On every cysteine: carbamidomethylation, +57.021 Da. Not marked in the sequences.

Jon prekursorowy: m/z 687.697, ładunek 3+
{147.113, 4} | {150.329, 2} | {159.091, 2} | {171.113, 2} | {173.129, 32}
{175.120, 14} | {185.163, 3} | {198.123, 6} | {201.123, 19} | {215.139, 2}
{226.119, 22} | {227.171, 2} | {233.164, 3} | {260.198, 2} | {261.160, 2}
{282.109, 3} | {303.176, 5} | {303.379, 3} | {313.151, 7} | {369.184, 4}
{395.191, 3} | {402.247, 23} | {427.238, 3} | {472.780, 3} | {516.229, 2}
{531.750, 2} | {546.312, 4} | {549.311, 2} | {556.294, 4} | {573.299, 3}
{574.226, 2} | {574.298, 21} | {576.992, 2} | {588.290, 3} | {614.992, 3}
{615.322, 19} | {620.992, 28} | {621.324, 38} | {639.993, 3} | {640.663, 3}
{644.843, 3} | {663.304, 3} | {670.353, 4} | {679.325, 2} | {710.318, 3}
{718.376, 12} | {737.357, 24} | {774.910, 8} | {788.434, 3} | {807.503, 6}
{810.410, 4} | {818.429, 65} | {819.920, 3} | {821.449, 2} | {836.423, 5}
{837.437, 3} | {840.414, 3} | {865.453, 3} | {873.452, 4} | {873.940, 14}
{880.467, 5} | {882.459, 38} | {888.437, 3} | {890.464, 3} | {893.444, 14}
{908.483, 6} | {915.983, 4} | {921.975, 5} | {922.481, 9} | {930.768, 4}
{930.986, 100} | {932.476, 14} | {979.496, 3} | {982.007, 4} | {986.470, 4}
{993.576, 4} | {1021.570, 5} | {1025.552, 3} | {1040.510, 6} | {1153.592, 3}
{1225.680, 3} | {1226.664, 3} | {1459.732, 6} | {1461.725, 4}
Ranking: no confident match
Neutral mass: 2060.069 Da

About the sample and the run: Sample species: Homo sapiens. Experimental condition: material: anti-Flag immunoprecipitate from whole-cell lysate; extract: Flag affinity pull-down, SDS-PAGE gel bands. Protein cleavage by trypsin. Acquisition details: instrument Q Exactive HF, fragmentation HCD.